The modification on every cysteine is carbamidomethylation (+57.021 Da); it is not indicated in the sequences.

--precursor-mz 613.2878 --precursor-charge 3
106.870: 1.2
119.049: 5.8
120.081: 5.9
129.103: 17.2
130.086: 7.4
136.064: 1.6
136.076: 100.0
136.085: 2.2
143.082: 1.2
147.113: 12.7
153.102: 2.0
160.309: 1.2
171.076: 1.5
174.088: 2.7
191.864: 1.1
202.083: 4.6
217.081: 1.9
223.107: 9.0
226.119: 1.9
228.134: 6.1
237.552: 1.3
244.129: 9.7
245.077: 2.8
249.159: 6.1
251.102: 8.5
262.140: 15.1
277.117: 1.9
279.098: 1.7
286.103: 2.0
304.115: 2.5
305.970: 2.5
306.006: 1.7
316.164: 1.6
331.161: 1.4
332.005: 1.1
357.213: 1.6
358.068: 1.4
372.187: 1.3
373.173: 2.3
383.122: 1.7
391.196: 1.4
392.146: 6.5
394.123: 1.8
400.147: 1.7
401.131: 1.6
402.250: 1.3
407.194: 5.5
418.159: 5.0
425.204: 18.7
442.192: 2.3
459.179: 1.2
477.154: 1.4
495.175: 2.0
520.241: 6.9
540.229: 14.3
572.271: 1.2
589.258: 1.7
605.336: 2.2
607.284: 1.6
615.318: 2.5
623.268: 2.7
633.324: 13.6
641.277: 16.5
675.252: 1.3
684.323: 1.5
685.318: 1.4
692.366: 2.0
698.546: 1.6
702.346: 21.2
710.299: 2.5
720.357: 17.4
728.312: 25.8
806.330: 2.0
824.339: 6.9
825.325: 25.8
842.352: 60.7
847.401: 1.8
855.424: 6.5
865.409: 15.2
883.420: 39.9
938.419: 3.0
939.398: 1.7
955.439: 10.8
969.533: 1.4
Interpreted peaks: y1 +K 147.113, y2 +D 262.140, y3 +Y 425.204, y4 +D 540.229, y5 +T 641.277, y6 +S 728.312, y7 +N 842.352, y8 +I 955.439, b2 +KD 244.129, b3 +E 373.173, b4 +F 520.241, b5 +L 633.324, b6 +S 720.357, b7 +Y 883.420, y1-H2O 129.103, y1-NH3 130.086, y3-H2O 407.194, y5-H2O 623.268, y6-H2O 710.299, y7-H2O 824.339, y7-NH3 825.325, y8-NH3 938.419, b2-H2O 226.119, b5-H2O 615.318, b6-H2O 702.346, b7-H2O 865.409, a6 692.366, a7 855.424, precursor-H2O^3 607.284, internal-NS-CO 174.088, internal-NS 202.083, internal-TD 217.081, internal-SY-CO 223.107, internal-IN 228.134, internal-DE 245.077, internal-SY 251.102, internal-EF 277.117, internal-DY 279.098, internal-STD-H2O 286.103, internal-STD 304.115, internal-YIN 391.196, internal-DEF 392.146, internal-DYD 394.123, internal-NSTD 418.159, internal-TDYD 495.175, Imm-F 120.081, Imm-Y 136.076
Putative peptide: KDEFLSYINSTDYDK
Certainty: 0.99
Formula: C82H120N18O30; Calculated monoisotopic mass: 1836.8418 Da; Mass error: -0.1 ppm; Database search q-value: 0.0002; Source protein: inorganic diphosphatase (ppaC, Q18D73); Position in protein: 458-472; Neutral mass: 1836.842 Da

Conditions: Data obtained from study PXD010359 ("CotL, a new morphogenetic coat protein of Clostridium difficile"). The sample material stems from Clostridioides difficile 630. Sample details: strain: 630; material: spores; extract: total spore proteins, urea 8 M. Proteolysis was carried out with trypsin. Spectra were acquired by HCD fragmentation; the instrument was Q Exactive HF.